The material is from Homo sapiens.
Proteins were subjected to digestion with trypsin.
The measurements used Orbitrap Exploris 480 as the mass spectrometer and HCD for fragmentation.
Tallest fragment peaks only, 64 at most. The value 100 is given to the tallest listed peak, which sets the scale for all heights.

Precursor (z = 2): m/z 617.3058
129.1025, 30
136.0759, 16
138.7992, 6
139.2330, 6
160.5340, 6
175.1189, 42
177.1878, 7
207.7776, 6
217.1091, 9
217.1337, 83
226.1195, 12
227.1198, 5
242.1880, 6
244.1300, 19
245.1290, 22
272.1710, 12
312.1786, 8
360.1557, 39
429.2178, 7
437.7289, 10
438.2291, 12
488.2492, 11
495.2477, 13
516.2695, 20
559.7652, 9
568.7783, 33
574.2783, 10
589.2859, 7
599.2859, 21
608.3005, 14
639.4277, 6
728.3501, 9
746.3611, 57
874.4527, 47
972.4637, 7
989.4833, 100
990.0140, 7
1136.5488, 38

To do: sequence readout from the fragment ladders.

Precursor (2+) at m/z 617.3058: neutral mass 1232.597 Da.

With water plus a proton (19.018) as the starting point, the y ladder from the C-terminus reads:
y1 175.1189: +156.1011 = R
y2 312.1786: +137.0597 = H
y4 516.2695: +204.0909 = maybe F + G; order not shown
y6 746.3611: +230.0916 = maybe E + T, or M + V; order not shown
y7 874.4527: +128.0916 = K
y8 989.4833: +115.0306 = D
y9 1136.5488: +147.0655 = F
Last y ion to whole peptide (MH+): 97.06 = P

b ions in order from the N-terminus, measured from a proton (1.007):
b2 245.1290: +244.1217 = maybe F + P, or L/I + M; order not shown
b3 360.1557: +115.0267 = D
b4 488.2492: +128.0935 = K

That gives PFDK[230.0916 Da][204.0909 Da]HR; these steps do not settle the rest.

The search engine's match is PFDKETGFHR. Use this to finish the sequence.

The gap of 230.0916 is ET, calculated 230.090.
The gap of 204.0909 is GF, calculated 204.090.
Whole peptide: calculated 1232.594 Da, measured 1232.597.

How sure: secure
Fragment annotation:
  175.1189 y1
  312.1786 y2
  516.2695 y4
  746.3611 y6
  874.4527 y7
  437.7289 y7(2+)
  989.4833 y8
  495.2477 y8(2+)
  1136.5488 y9
  568.7783 y9(2+)
  245.1290 b2
  360.1557 b3
  488.2492 b4
  728.3501 y6-H2O
  429.2178 y7-NH3(2+)
  972.4637 y8-NH3
  227.1198 b2-H2O
  599.2859 b5-H2O
  217.1337 a2
  608.3005 precursor-H2O(2+)
  244.1300 int DK